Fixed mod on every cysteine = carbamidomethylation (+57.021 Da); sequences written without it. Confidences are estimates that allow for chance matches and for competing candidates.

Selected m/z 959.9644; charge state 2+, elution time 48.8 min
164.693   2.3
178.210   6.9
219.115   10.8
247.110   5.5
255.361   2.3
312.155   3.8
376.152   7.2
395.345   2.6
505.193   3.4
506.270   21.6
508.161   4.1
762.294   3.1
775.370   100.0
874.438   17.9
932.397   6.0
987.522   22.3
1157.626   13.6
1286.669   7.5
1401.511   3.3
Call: M(ox)VEEQEGILVPGDSPFR
Confidence: confident
Other contenders: nothing close
Mass error: +0.0 ppm
Matched intensity: 91%
Bonds covered: 9 of 16
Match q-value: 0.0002
Observed mass: 1917.914 Da
Residues the ladder does not order: M1-V2, G7-I8, P11-D13, S14-R17
Ion assignments: 219.12 = a2 | 247.11 = b2 | 312.16 = b3-CH4SO | 376.15 = b3 | 505.19 = b4 | 506.27 = y4 | 762.29 = b6 | 775.37 = y7 | 874.44 = y8 | 932.40 = b8 | 987.52 = y9 | 1157.63 = y11 | 1286.67 = y12

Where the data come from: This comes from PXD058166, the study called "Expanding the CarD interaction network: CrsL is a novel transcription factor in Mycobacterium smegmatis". The sample was sourced from Mycolicibacterium smegmatis. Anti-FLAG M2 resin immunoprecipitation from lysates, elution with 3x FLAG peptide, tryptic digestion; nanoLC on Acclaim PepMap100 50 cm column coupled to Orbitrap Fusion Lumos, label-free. Sample details: material: cells; genotype: wild type (untagged); time: stationary phase (24 h); medium: Middlebrook 7H9 with 0.2% glycerol and 0.05% Tween 80; extract: anti-FLAG immunoprecipitation eluate. The protein sample was treated with trypsin for digestion. Instrument: Orbitrap Fusion Lumos (fragmentation by HCD).